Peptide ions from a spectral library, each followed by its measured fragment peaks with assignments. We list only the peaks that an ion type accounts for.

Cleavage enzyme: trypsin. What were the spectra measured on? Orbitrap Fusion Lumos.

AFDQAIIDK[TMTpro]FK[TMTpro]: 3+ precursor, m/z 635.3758
(120.0806 83) = Imm-F
(191.1172 36) = a2
(219.1120 26) = b2
(305.2149 21) = tag ion
(315.1301 24) = internal-DQA
(334.1391 27) = b3
(451.3197 88) = y1
(462.1976 9) = b4
(515.8490 36) = y3^2
(533.2356 25) = b5
(573.3597 57) = y4^2
(598.3906 30) = y2
(629.9033 100) = y5^2
(686.4441 35) = y6^2
(721.9651 32) = y7^2
(777.4877 7) = y8-NH3^2
(843.5150 10) = y9^2
Certainty: firm, 99%

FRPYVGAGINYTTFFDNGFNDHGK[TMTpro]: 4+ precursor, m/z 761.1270
(136.0754 43) = Imm-Y
(287.1494 17) = b2-NH3
(304.1760 18) = b2
(305.2145 15) = tag ion
(424.7246 12) = b8^2
(451.3193 32) = y1
(508.3396 65) = y2
(596.8032 38) = y8^2
(645.3981 35) = y3
(654.3168 40) = y9^2
(663.3585 20) = b5
(719.3401 18) = y10-NH3^2
(727.8506 69) = y10^2
(801.3854 31) = y11^2
(848.4382 100) = b8
(851.9055 36) = y12^2
(874.4686 16) = y5
(893.4312 13) = y13-H2O^2
(902.4343 30) = y13^2
(933.5267 33) = a9
(961.5217 37) = b9
(1075.5648 52) = b10
(1152.5527 39) = y18-H2O^2
(1192.6064 12) = y8
Certainty: firm, 99%

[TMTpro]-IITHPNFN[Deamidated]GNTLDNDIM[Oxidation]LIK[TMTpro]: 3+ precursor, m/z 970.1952
(212.1022 7) = internal-PN
(305.2132 9) = tag ion
(374.2100 5) = internal-IM[Oxidation]L
(376.2438 4) = b4-H2O^2
(385.2473 6) = b4^2
(390.3017 8) = a1
(418.2978 31) = b1
(451.3187 100) = y1
(474.1971 12) = internal-PNFN[Deamidated]
(490.7951 30) = b6^2
(531.3812 33) = b2
(564.3304 11) = b7^2
(564.4023 55) = y2
(614.4173 12) = b3-H2O
(621.8422 25) = b8^2
(632.4280 47) = b3
(650.3516 8) = b9^2
(677.4860 37) = y3
(707.3743 20) = b10^2
(741.4919 27) = a4
(748.8923 20) = b11-H2O^2
(751.4755 17) = b4-H2O
(760.5229 38) = y4-CH4SO
(769.4866 74) = b4
(805.4348 6) = y11^2
(824.5212 27) = y4
(863.4404 7) = b13-NH3^2
(871.9535 18) = b13^2
(873.6072 13) = y5-CH4SO
(937.6021 7) = y5
(977.9764 19) = b15-NH3^2
(986.4879 34) = b15^2
(986.9874 47) = b15^2 isotope
(988.6316 6) = y6-CH4SO
(1034.5190 5) = b16-NH3^2
(1043.0299 7) = b16^2
(1043.5339 13) = b16^2 isotope
(1052.6354 6) = y6
(1102.6710 8) = y7-CH4SO
(1116.5476 4) = b17^2
(1117.0458 7) = b17^2 isotope
(1217.7043 9) = y8-CH4SO
(1242.6736 8) = b8
(1281.7068 8) = y8
Certainty: firm, 99%